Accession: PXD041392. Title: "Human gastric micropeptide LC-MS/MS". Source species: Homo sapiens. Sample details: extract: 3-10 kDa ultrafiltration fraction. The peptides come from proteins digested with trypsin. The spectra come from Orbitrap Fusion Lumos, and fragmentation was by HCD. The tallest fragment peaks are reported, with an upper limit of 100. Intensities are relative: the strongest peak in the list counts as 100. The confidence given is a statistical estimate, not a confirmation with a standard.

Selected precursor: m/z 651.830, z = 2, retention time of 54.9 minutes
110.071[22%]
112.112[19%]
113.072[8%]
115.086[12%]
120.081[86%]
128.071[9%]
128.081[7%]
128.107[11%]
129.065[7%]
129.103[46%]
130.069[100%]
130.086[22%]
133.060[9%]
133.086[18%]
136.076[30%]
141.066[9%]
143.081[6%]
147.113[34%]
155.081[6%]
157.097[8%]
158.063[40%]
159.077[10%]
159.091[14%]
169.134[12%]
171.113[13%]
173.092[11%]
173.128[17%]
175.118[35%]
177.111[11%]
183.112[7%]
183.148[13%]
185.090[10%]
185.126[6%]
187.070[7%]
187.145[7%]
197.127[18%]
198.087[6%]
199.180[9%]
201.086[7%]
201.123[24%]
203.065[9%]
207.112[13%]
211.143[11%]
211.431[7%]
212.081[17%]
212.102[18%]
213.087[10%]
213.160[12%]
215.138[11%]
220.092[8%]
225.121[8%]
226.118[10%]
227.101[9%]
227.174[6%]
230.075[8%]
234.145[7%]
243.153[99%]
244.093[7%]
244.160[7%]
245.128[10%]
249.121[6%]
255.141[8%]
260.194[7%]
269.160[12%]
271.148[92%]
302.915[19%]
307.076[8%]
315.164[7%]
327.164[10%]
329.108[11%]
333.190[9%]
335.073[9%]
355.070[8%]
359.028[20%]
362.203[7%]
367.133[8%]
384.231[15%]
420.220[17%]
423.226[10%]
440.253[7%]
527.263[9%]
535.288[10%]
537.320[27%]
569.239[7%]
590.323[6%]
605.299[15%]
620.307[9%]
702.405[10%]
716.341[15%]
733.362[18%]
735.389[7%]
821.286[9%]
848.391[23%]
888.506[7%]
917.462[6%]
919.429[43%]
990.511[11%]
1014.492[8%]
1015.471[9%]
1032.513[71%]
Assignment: [Delta:H(2)C(2)]-MLLADQGQSWK 90%
PTMs: an acetaldehyde adduct on the N-terminus | Calculated mass: 1301.6438 Da | Cleavages seen: 9 of 10 | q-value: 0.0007 | Organism: Homo sapiens | Order not shown by the fragments: G7-Q8
Annotated peaks:
147.113 y1
333.190 y2
420.220 y3
605.299 y5
733.362 y6
848.391 y7
919.429 y8
1032.513 y9
158.063 b1
271.148 b2
384.231 b3
129.103 y1-H2O
130.086 y1-NH3
716.341 y6-NH3
1014.492 y9-H2O
130.069 a1
243.153 a2
159.091 immonium W